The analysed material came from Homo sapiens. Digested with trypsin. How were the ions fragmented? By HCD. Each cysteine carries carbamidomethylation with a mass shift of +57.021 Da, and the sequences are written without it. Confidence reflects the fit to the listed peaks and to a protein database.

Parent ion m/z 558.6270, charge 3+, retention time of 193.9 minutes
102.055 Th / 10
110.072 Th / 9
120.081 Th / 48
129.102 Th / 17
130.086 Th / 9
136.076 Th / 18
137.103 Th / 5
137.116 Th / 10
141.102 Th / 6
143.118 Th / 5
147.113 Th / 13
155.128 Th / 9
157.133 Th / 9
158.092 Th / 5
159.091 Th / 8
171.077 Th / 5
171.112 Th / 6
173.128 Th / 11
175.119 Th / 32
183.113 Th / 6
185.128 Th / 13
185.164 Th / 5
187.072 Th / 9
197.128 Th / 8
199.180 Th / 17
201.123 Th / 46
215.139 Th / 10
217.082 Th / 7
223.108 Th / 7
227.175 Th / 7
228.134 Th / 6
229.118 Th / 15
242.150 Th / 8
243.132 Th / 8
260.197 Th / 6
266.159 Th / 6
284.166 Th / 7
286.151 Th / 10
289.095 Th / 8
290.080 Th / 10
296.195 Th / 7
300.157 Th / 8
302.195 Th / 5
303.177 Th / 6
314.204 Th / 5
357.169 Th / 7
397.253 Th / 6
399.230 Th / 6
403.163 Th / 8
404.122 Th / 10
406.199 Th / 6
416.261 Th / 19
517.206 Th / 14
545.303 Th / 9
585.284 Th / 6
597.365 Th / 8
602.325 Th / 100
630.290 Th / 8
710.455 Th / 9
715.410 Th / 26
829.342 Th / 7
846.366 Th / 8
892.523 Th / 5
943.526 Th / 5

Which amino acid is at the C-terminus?
R (arginine).

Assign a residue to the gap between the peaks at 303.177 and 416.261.
gap=113.084; residue=leucine or isoleucine (L/I); residue mass=113.084

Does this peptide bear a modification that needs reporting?
Yes. Reportable: carbamylation on the N-terminus.

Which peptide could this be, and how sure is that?
(carb)-IDMNLTDLLGELQR (99%)

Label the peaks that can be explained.
y1 (175.119), y2 (303.177), y3 (416.261), y4 (545.303), y5 (602.325), y6 (715.410), y8 (943.526), b3 (403.163), b4 (517.206), b5 (630.290), b7 (846.366), y1-NH3 (158.092), y2-NH3 (286.151), b7-NH3 (829.342), a1 (129.102), LGE internal (300.157), imm(E) (102.055)

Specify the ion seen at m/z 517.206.
m/z 517.206 is identified as b4, representing the first 4 residues (IDMN), charge 1+.